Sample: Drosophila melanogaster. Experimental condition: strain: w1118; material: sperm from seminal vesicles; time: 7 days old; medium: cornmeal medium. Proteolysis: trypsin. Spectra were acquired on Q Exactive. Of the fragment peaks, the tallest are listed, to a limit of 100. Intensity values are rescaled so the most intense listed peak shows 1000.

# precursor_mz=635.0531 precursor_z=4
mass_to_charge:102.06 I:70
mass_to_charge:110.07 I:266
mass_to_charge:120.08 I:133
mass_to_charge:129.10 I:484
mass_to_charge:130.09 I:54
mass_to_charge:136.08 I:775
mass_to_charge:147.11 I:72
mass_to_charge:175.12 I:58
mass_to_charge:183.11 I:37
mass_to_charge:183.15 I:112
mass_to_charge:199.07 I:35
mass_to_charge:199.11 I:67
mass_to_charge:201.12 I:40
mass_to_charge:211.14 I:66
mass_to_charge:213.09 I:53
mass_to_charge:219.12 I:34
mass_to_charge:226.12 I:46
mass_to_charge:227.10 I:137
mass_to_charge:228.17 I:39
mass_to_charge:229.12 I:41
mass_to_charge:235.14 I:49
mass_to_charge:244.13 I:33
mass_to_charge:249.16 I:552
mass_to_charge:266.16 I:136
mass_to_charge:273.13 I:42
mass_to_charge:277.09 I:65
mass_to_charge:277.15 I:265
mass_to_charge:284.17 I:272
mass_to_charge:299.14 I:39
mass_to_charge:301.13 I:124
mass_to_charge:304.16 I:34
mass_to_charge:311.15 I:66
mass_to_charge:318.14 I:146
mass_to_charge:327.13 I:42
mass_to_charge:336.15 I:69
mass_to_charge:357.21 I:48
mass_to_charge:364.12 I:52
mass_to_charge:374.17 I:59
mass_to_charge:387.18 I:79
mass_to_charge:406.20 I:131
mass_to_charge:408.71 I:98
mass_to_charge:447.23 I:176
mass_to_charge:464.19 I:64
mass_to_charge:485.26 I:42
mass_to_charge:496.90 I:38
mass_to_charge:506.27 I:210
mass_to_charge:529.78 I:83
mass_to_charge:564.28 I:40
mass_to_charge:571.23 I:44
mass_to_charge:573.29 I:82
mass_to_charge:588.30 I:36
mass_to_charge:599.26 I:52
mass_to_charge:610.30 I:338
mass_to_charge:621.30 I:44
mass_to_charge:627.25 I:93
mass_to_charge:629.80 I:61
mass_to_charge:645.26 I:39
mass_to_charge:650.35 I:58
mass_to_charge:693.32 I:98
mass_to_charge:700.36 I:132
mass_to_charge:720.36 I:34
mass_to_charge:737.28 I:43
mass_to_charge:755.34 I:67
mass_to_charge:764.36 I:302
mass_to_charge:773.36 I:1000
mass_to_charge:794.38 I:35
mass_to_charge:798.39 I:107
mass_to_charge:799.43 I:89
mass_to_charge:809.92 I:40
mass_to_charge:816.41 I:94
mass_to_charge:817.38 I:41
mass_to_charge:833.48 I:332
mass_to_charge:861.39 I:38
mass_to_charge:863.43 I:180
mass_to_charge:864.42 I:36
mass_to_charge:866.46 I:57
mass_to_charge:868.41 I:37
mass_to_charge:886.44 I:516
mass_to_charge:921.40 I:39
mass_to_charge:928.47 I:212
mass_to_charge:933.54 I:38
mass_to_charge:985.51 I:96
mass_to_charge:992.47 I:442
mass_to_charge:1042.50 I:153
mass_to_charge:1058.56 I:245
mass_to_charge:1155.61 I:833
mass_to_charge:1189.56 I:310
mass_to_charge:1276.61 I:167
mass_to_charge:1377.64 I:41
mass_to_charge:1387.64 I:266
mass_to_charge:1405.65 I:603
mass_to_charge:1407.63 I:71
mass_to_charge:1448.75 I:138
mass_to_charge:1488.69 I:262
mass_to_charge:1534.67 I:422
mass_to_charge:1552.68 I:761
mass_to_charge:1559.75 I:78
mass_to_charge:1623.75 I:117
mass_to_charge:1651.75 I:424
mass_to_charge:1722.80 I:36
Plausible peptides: {"KVETDKDPEFSEM[+15.9949]VLYYYHK": "confident, 99%"}
Modifications: oxidation on M13
Chemical formula: C116H169N25O37S
Error: +0.0 ppm
Matched intensity: 65%
Backbone bonds with an ion: 14 of 19
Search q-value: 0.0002
Protein match: Glutamate dehydrogenase (bb8, Q9VCN3)
Order taken from the database: K1-V2, T4-D5, K6-D7, P8-E9, F10-S11
Fragment assignments: 773.36 (y5) | 136.08 (imm Y) | 1552.68 (b13) | 1405.65 (b12) | 249.16 (internal-LY-CO) | 886.44 (y6) | 129.10 (y1-H2O) | 1651.75 (b14) | 1534.67 (b13-H2O) | 610.30 (y4) | 284.17 (y2) | 110.07 (imm H) | 1387.64 (b12-H2O) | 277.15 (internal-LY) | 1488.69 (b13-CH4SO) | 447.23 (y3) | 1276.61 (b11) | 1042.50 (b9) | 227.10 (internal-PE) | 266.16 (y2-H2O) | 120.08 (imm F) | 301.13 (internal-YH) | 1623.75 (a14) | 798.39 (b7-H2O) | 408.71 (b7 2+) | 985.51 (y7) | 816.41 (b7) | 627.25 (internal-YYYH) | 573.29 (b5) | 387.18 (y5 2+) | 147.11 (y1) | 102.06 (imm E) | 199.11 (internal-PE-CO) | 211.14 (b2-NH3) | 277.09 (internal-EM[+15.9949]) | 464.19 (internal-YYH) | 629.80 (b11-H2O 2+) | 374.17 (internal-PEF) | 130.09 (y1-NH3) | 213.09 (internal-DP) | 364.12 (internal-SEM[+15.9949]) | 357.21 (b3) | 737.28 (internal-PEFSEM[+15.9949]) | 327.13 (internal-YY) | 273.13 (internal-YH-CO) | 817.38 (b14-H2O 2+) | 229.12 (internal-VE) | 201.12 (internal-VE-CO) | 299.14 (internal-YY-CO) | 228.17 (b2) | 861.39 (y13 2+) | 244.13 (internal-DK)